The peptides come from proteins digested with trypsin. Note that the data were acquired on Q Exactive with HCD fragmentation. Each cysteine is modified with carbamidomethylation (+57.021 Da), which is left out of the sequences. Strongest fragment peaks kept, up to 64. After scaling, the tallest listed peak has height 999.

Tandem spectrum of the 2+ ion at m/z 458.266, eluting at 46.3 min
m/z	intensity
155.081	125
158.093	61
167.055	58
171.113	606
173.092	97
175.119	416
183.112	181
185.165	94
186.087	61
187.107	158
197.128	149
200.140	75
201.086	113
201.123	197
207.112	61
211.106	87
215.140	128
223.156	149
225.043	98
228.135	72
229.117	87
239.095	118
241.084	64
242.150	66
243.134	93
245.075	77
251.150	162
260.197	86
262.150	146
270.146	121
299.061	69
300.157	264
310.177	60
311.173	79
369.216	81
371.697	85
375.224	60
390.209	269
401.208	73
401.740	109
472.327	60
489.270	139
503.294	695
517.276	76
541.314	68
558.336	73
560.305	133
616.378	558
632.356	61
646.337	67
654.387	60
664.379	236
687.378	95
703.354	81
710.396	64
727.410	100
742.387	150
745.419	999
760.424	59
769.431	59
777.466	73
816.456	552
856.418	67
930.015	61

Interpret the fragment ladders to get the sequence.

The precursor ion (m/z 458.266, charge 2+) has a neutral mass of 914.517 Da.

Here is the y series, read from the C-terminus and starting from water plus a proton (19.018):
y1 175.119: +156.101 = R
y2 262.150: +87.031 = S
y3 390.209: +128.059 = Q
y4 503.294: +113.085 = L/I
y5 616.378: +113.084 = L/I
y6 745.419: +129.041 = E
y7 816.456: +71.037 = A
Taking the last y ion from MH+ leaves 99.07 = V

b ladder, read from the N-terminal end, beginning with a proton (1.007):
b2 171.113: +170.106 = maybe A + V, or G + L/I; order not shown
b3 300.157: +129.044 = E
b? 654.387: +354.230 = an unresolved gap
Delta (MH+ - H2O - last b): 243.13 = maybe D + K, or R + S; order not shown

Match = VAEIIQSR, mass (calc.) = 914.519 Da. The masses do not tell L from I, so that choice is not read from the ladders.

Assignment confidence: secure
Fragment matches: 158.093 y1-NH3; 171.113 b2; 173.092 int(AE-CO); 175.119 y1; 201.086 int(AE); 215.140 int(EI-CO); 242.150 int(IQ); 243.134 int(EI); 262.150 y2; 300.157 b3; 390.209 y3; 503.294 y4; 616.378 y5; 654.387 b6; 727.410 y6-H2O; 745.419 y6; 816.456 y7